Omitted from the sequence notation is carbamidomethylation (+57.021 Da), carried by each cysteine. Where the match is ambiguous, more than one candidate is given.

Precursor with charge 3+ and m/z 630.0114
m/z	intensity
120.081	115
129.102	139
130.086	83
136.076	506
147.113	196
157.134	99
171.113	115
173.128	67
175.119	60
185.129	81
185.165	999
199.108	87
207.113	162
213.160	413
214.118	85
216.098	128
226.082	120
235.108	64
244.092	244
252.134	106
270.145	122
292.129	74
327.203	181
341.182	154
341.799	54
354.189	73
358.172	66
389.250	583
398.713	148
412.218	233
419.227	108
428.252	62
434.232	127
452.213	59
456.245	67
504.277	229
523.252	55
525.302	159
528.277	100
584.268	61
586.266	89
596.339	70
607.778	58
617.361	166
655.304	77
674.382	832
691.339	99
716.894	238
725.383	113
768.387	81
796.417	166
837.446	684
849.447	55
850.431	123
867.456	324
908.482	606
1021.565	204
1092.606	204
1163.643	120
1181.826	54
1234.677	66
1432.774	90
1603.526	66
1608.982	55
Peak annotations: y1 +K (147.113), y2 +K(gg) (389.250), y3 +D (504.277), y4 +L (617.361), y5 +G (674.382), y6 +Y (837.446), y6++ (419.227), y7 +A (908.482), y8 +I (1021.565), y9 +A (1092.606), y10 +A (1163.643), y11 +A (1234.677), y13 +PT (1432.774), y13++ (716.894), b2 +IV (213.160), b3 +N (327.203), b4 +E (456.245), b7 +PTA (725.383), b8 +A (796.417), b9 +A (867.456), y1-H2O (129.102), y1-NH3 (130.086), b9-H2O (849.447), b9-NH3 (850.431), a2 (185.165), a4 (428.252), int(AI-CO) (157.134), int(GL) (171.113), int(AI) (185.129), int(PT) (199.108), int(AY-CO) (207.113), int(VN) (214.118), int(NE-CO) (216.098), int(NE-H2O) (226.082), int(AY) (235.108), int(NE) (244.092), int(PTA-H2O) (252.134), int(PTA) (270.145), int(AYG) (292.129), int(PTAA) (341.182), int(DK(gg)) (358.172), int(PTAAA) (412.218), int(PTAAAI) (525.302), int(GLDK(gg)) (528.277), immonium Y (136.076)
Sequence: IVNEPTAAAIAYGLDK(gg)K
Posterior probability: 99%
Close rivals: none found
Precursor error: +1.2 ppm; Matched intensity: 87%; Cleavages seen: 14 of 16; Protein match: non-chaperonin molecular chaperone ATPase (A0A0F7SXV6); Residues the ladder does not order: I1-V2, P5-T6

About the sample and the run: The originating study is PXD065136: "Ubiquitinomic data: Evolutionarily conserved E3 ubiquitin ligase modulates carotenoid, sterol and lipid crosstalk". Organism of origin: Phaffia rhodozyma. Sample details: strain: CBS 6938; material: cells; time: 12 h culture; extract: K-ε-GG ubiquitin remnant peptide enrichment. Digestion was done with trypsin. Instrument: Q Exactive HF-X; fragmentation: HCD.